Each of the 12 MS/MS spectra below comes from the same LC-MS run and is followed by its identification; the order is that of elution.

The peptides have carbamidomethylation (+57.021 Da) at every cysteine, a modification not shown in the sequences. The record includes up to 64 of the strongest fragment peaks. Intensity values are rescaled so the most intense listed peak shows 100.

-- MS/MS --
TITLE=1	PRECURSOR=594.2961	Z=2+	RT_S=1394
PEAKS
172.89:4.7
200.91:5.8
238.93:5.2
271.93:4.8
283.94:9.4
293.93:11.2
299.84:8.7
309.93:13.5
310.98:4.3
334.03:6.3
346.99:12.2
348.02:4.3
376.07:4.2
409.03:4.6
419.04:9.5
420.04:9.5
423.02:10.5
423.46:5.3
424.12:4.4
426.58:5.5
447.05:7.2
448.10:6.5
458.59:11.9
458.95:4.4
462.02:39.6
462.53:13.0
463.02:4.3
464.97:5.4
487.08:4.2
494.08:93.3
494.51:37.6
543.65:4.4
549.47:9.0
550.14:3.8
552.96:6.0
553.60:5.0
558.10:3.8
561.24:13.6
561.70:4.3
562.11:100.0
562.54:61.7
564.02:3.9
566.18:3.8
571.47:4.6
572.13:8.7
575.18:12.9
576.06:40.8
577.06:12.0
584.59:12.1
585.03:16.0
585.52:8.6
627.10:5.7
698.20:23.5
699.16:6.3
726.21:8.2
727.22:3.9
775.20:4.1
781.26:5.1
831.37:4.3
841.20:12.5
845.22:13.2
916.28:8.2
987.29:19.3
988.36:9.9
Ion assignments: 346.99: y(3); 462.02: y(4); 561.24: y(5); 698.20: y(6); 845.22: y(7); 423.02: y(7)^2; 916.28: y(8); 458.59: y(8)^2; 987.29: y(9); 494.08: y(9)^2; 543.65: y(10)^2; 200.91: b(2); 271.93: b(3); 627.10: b(6); 726.21: b(7); 841.20: b(8); 172.89: a(2); 585.03: parent-18^2; 699.16: y(6) iso1; 727.22: b(7) iso1; 988.36: y(9) iso1
Top hit: TVAAM(ox)HVDATR [confident]

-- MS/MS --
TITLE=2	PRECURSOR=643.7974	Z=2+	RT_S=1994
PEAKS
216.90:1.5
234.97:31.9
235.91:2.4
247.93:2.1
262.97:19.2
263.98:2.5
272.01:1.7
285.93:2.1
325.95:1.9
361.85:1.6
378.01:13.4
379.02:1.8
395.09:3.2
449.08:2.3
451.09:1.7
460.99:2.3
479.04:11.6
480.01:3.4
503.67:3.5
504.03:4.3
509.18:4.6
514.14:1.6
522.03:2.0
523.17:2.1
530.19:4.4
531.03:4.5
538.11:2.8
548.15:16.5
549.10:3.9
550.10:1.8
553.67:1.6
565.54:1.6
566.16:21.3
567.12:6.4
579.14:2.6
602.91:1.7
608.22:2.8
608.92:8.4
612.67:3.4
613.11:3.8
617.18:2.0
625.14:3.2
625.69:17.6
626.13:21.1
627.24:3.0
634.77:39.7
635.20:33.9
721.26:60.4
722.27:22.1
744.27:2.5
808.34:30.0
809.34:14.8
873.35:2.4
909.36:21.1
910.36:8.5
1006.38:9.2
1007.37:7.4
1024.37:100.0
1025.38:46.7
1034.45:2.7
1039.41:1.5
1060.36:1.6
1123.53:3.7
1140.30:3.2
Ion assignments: 247.93: y(2); 395.09: y(3); 509.18: y(4); 721.26: y(6); 808.34: y(7); 909.36: y(8); 1024.37: y(9); 1123.53: y(10); 262.97: b(2); 378.01: b(3); 479.04: b(4); 566.16: b(5); 1039.41: b(9); 1140.30: b(10); 1006.38: y(9)-18; 503.67: y(9)-18^2; 460.99: b(4)-18; 548.15: b(5)-18; 234.97: a(2); 634.77: parent-18^2; 379.02: b(3) iso1; 480.01: b(4) iso1; 549.10: b(5)-18 iso1; 567.12: b(5) iso1; 722.27: y(6) iso1; 809.34: y(7) iso1; 910.36: y(8) iso1; 1025.38: y(9) iso1
Top hit: YVDTSPDNFTK [confident]

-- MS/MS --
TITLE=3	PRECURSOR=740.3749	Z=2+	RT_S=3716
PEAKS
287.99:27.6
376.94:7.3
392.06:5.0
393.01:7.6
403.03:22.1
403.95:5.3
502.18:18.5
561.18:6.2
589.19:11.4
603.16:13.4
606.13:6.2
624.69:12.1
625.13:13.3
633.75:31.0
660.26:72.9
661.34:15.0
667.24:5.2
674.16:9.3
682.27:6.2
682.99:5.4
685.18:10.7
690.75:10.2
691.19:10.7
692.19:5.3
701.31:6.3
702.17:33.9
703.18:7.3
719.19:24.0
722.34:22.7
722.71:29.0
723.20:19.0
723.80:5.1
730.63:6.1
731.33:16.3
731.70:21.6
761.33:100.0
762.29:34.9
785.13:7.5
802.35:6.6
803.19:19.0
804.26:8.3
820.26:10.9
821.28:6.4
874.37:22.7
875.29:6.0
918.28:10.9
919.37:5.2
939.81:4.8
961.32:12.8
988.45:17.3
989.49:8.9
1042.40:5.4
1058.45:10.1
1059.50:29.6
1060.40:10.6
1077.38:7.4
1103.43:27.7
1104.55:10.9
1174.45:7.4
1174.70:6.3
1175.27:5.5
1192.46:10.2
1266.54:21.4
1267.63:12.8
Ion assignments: 287.99: y(2); 403.03: y(3); 502.18: y(4); 603.16: y(5); 660.26: y(6); 761.33: y(7); 874.37: y(8); 988.45: y(9); 1103.43: y(10); 1266.54: y(11); 633.75: y(11)^2; 690.75: y(12)^2; 376.94: b(3); 606.13: b(5); 719.19: b(6); 820.26: b(7); 1077.38: b(10); 1192.46: b(11); 589.19: b(5)-17; 701.31: b(6)-18; 702.17: b(6)-17; 802.35: b(7)-18; 803.19: b(7)-17; 961.32: b(9)-17; 1174.45: b(11)-18; 731.33: parent-18^2; 403.95: y(3) iso1; 661.34: y(6) iso1; 703.18: b(6)-17 iso1; 762.29: y(7) iso1; 804.26: b(7)-17 iso1; 821.28: b(7) iso1; 875.29: y(8) iso1; 989.49: y(9) iso1; 1104.55: y(10) iso1; 1267.63: y(11) iso1
Top hit: VNYDNLTGTVDLR [confident]

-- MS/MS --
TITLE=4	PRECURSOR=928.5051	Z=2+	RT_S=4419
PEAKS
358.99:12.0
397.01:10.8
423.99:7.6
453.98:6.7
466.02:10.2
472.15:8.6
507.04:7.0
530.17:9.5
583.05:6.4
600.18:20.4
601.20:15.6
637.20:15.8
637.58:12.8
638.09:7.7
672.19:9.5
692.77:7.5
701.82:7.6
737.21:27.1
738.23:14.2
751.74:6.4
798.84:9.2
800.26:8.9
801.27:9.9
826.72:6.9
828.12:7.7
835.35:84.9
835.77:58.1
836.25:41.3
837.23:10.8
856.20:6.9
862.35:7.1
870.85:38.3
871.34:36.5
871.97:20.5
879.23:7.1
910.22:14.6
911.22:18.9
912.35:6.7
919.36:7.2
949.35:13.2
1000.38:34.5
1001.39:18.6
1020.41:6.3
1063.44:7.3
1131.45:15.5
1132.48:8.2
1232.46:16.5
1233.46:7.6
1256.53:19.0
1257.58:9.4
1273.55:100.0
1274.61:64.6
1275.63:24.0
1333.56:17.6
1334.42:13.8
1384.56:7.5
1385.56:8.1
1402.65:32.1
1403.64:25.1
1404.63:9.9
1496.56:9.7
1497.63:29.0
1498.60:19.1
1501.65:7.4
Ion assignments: 358.99: y(3); 472.15: y(4); 600.18: y(6); 737.21: y(7); 949.35: y(9); 1063.44: y(10); 1273.55: y(12); 637.20: y(12)^2; 1402.65: y(13); 701.82: y(13)^2; 1501.65: y(14); 751.74: y(14)^2; 835.35: y(16)^2; 870.85: y(17)^2; 453.98: b(5); 583.05: b(6); 1020.41: b(10); 1256.53: b(12); 1384.56: b(14); 1497.63: b(15); 1385.56: y(13)-17; 879.23: a(9); 919.36: parent-18^2; 738.23: y(7) iso1; 1257.58: b(12) iso1; 1274.61: y(12) iso1; 1403.64: y(13) iso1; 1498.60: b(15) iso1
Top hit: DAPAVEPLNIVHGALPSR [confident]

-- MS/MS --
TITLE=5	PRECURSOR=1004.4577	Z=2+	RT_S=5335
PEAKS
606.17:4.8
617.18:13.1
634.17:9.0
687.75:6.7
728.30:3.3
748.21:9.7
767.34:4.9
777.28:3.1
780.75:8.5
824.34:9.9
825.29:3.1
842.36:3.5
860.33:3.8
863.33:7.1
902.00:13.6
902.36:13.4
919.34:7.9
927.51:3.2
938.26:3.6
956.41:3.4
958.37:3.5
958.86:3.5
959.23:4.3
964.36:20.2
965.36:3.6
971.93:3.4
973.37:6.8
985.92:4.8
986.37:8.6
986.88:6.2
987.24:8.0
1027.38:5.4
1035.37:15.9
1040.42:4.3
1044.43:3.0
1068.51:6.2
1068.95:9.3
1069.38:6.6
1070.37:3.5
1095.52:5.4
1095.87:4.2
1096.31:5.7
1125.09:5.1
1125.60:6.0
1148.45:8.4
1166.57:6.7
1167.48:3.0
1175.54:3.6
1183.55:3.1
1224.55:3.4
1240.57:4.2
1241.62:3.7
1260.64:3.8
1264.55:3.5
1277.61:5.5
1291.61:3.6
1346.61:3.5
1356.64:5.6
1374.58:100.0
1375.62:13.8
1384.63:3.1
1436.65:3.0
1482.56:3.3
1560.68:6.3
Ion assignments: 748.21: y(6); 863.33: y(7); 964.36: y(8); 1035.37: y(9); 1148.45: y(10); 1277.61: y(11); 1374.58: y(12); 687.75: y(12)^2; 1560.68: y(13); 780.75: y(13)^2; 919.34: y(15)^2; 634.17: b(5); 860.33: b(7); 973.37: b(8); 1044.43: b(9); 1356.64: y(12)-18; 617.18: b(5)-17; 842.36: b(7)-18; 956.41: b(8)-17; 1027.38: b(9)-17; 606.17: a(5); 965.36: y(8) iso1; 1375.62: y(12) iso1
Top hit: GIYNWPELATDGSQWDR [confident]

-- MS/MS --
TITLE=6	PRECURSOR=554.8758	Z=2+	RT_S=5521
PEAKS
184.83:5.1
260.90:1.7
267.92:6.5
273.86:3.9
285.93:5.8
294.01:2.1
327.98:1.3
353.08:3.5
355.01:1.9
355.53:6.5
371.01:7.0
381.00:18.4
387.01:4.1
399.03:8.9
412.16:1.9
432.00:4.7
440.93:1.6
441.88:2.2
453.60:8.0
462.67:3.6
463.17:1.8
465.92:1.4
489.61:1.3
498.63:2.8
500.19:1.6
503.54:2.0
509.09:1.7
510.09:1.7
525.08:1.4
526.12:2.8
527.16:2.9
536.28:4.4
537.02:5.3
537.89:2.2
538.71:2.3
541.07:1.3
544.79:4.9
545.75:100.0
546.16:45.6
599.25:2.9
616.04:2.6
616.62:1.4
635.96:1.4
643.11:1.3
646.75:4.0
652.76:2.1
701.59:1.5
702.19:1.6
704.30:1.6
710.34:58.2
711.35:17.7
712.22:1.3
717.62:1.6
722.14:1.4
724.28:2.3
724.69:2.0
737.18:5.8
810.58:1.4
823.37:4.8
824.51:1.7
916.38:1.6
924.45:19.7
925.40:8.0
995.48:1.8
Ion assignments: 273.86: y(2); 387.01: y(3); 500.19: y(4); 710.34: y(6); 355.53: y(6)^2; 823.37: y(7); 924.45: y(8); 462.67: y(8)^2; 184.83: b(2); 285.93: b(3); 399.03: b(4); 267.92: b(3)-18; 381.00: b(4)-18; 371.01: a(4); 545.75: parent-18^2; 711.35: y(6) iso1; 824.51: y(7) iso1; 925.40: y(8) iso1
Top hit: IATLPLLLVR [confident]

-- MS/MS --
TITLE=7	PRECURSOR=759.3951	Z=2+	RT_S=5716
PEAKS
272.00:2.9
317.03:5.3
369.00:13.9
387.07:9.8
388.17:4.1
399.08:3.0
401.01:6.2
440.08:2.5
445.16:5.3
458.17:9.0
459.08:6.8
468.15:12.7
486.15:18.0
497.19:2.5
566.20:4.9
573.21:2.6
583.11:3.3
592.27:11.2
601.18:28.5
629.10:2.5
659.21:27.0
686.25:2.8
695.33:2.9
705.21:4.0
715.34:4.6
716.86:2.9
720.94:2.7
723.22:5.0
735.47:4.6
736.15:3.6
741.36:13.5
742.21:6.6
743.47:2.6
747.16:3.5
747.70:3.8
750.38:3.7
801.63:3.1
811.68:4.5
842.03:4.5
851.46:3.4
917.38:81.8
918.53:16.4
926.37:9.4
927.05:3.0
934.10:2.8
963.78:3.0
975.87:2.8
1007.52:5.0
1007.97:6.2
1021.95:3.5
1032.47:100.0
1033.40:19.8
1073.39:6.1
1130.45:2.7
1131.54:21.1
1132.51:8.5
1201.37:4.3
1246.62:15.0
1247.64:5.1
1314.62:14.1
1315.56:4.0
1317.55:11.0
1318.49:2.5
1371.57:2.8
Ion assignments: 317.03: y(3); 388.17: y(4); 445.16: y(5); 592.27: y(6); 917.38: y(9); 1032.47: y(10); 1131.54: y(11); 566.20: y(11)^2; 1246.62: y(12); 1317.55: y(13); 659.21: y(13)^2; 272.00: b(3); 387.07: b(4); 486.15: b(5); 601.18: b(6); 926.37: b(9); 1073.39: b(10); 1130.45: b(11); 1201.37: b(12); 1314.62: b(13); 1371.57: b(14); 369.00: b(4)-18; 468.15: b(5)-18; 583.11: b(6)-18; 458.17: a(5); 573.21: a(6); 750.38: parent-18^2; 918.53: y(9) iso1; 1033.40: y(10) iso1; 1132.51: y(11) iso1; 1247.64: y(12) iso1; 1315.56: b(13) iso1; 1318.49: y(13) iso1
Top hit: SLADVDPDIFGAIGK [confident]

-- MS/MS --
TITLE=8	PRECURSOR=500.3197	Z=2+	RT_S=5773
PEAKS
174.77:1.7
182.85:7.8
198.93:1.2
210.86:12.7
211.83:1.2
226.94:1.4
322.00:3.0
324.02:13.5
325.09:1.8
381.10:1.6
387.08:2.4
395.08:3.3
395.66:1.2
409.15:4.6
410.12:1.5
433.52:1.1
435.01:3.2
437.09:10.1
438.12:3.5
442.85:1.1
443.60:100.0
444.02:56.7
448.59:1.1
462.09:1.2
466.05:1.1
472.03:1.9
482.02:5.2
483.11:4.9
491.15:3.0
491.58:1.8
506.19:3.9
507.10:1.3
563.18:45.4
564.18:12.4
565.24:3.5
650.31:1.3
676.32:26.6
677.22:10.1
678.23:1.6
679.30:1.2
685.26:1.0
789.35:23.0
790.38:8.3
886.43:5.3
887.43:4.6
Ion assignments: 322.00: y(2); 435.01: y(3); 506.19: y(4); 563.18: y(5); 676.32: y(6); 789.35: y(7); 395.08: y(7)^2; 886.43: y(8); 443.60: y(8)^2; 210.86: b(2); 324.02: b(3); 437.09: b(4); 565.24: b(6); 409.15: a(4); 491.15: parent-18^2; 438.12: b(4) iso1; 507.10: y(4) iso1; 564.18: y(5) iso1; 677.22: y(6) iso1; 790.38: y(7) iso1
Top hit: IPILGALFR [confident]

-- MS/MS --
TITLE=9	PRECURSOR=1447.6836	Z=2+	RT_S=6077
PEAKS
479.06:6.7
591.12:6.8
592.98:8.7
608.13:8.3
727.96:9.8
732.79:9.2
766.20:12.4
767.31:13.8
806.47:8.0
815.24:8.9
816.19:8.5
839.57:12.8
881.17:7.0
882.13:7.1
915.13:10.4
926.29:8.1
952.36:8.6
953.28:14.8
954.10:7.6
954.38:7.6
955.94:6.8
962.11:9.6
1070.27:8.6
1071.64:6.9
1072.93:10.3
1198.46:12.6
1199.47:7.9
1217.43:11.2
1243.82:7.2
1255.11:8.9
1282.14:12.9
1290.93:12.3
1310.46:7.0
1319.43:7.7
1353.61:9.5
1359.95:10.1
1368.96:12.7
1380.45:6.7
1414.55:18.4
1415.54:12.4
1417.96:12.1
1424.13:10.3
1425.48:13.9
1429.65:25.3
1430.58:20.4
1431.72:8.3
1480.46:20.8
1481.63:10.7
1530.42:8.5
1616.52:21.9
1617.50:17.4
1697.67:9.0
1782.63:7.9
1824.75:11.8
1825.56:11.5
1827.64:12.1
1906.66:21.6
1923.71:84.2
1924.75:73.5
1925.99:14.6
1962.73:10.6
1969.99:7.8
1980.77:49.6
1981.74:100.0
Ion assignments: 926.29: y(7); 1070.27: y(9); 1198.46: y(10); 1414.55: y(12); 1616.52: y(14); 1923.71: y(17); 1980.77: y(18); 1480.46: b(15); 1824.75: b(18); 608.13: y(4)-17; 1310.46: y(11)-17; 1906.66: y(17)-17; 1962.73: y(18)-18; 591.12: b(6)-18; 953.28: b(10)-18; 954.10: b(10)-18 iso1; 1199.47: y(10) iso1; 1415.54: y(12) iso1; 1481.63: b(15) iso1; 1617.50: y(14) iso1; 1825.56: b(18) iso1; 1924.75: y(17) iso1
Top hit: SAGVFFAAYGPPISDSEQGSSTIYTWR [fairly confident]

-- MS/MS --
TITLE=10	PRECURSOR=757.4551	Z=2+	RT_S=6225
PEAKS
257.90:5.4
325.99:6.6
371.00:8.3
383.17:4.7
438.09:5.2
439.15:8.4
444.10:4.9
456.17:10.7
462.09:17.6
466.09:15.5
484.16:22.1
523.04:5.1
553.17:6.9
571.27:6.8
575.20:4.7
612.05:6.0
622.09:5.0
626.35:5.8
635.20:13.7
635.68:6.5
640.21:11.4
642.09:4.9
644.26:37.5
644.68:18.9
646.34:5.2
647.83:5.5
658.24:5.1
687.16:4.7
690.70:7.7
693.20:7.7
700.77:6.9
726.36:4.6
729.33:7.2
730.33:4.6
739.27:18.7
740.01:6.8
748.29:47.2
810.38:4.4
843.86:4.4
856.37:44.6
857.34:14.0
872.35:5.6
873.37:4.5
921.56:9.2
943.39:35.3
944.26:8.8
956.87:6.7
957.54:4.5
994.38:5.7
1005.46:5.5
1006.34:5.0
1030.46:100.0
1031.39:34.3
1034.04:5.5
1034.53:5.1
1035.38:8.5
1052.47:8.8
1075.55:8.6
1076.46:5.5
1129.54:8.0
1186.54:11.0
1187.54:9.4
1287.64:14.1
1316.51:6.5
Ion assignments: 462.09: y(4); 575.20: y(5); 646.34: y(6); 856.37: y(8); 943.39: y(9); 1030.46: y(10); 1129.54: y(11); 1186.54: y(12); 1287.64: y(13); 644.26: y(13)^2; 700.77: y(14)^2; 484.16: b(5); 571.27: b(6); 658.24: b(7); 1052.47: b(11); 444.10: y(4)-18; 635.20: y(13)-18^2; 466.09: b(5)-18; 553.17: b(6)-18; 640.21: b(7)-18; 1034.53: b(11)-18; 456.17: a(5); 748.29: parent-18^2; 857.34: y(8) iso1; 944.26: y(9) iso1; 1031.39: y(10) iso1; 1187.54: y(12) iso1
Top hit: LLTGVSSPLAILMAK [confident]

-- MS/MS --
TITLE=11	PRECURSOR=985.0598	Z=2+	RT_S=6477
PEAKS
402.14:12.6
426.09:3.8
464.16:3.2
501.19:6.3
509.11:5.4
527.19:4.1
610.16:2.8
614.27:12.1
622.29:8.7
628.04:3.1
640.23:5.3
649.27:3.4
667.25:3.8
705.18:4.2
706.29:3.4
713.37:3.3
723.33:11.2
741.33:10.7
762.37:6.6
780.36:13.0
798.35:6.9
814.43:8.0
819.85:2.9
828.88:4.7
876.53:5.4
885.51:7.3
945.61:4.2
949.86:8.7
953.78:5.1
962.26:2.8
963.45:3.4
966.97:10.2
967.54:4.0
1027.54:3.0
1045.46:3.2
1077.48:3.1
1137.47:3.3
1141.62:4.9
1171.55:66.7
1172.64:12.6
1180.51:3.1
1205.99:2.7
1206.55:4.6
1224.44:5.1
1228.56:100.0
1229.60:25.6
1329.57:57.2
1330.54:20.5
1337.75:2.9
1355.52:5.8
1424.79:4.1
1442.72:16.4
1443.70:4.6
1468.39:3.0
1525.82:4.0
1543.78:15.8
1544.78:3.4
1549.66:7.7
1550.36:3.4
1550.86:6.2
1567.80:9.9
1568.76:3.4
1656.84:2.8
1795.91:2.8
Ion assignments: 402.14: y(4); 501.19: y(5); 614.27: y(6); 814.43: y(8); 1171.55: y(11); 1228.56: y(12); 1329.57: y(13); 1442.72: y(14); 1543.78: y(15); 1656.84: y(16); 828.88: y(16)^2; 885.51: y(17)^2; 949.86: y(18)^2; 426.09: b(4); 527.19: b(5); 640.23: b(6); 741.33: b(7); 798.35: b(8); 1355.52: b(13); 1567.80: b(15); 1424.79: y(14)-18; 1525.82: y(15)-18; 509.11: b(5)-18; 622.29: b(6)-18; 723.33: b(7)-18; 780.36: b(8)-18; 1137.47: b(11)-18; 1337.75: b(13)-18; 1172.64: y(11) iso1; 1229.60: y(12) iso1; 1330.54: y(13) iso1; 1443.70: y(14) iso1; 1544.78: y(15) iso1; 1568.76: b(15) iso1
Top hit: AQLLTLTGPEMTVLVGGLR [confident]

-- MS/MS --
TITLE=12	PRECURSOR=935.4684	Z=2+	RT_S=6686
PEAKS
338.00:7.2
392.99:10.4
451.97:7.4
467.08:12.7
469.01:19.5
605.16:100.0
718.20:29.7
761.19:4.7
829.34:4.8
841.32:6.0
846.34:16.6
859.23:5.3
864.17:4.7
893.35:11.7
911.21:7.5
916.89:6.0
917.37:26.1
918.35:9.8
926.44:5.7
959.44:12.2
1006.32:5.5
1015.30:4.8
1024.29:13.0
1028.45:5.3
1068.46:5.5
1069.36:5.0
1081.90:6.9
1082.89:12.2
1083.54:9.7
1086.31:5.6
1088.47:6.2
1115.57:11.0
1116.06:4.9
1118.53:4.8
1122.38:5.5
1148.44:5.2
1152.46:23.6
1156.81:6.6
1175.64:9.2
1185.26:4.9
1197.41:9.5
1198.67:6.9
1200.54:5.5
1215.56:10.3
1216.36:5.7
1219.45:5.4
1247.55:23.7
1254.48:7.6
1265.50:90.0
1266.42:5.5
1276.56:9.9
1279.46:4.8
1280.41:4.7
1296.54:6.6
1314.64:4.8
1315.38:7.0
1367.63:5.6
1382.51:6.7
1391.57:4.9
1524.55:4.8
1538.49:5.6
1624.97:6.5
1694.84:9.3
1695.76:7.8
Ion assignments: 392.99: y(3); 605.16: y(5); 718.20: y(6); 846.34: y(7); 959.44: y(8); 1088.47: y(9); 1175.64: y(10); 1276.56: y(11); 1391.57: y(12); 1538.49: y(13); 911.21: b(8); 1024.29: b(9); 1152.46: b(10); 1265.50: b(11); 1695.76: b(15); 829.34: y(7)-17; 893.35: b(8)-18; 1006.32: b(9)-18; 1247.55: b(11)-18; 926.44: parent-18^2; 1266.42: b(11) iso1
Top hit: FALFDTSELQIPDFAR [confident]

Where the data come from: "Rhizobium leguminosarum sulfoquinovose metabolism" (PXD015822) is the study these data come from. The sample under study is from Rhizobium cf. leguminosarum. The sample: material: whole cell lysate; treatment: sulfoquinovose. The peptides come from proteins digested with trypsin. Data were collected with CID fragmentation on LTQ Orbitrap Elite. Fragment masses are of low resolution, good to about 0.5 m/z.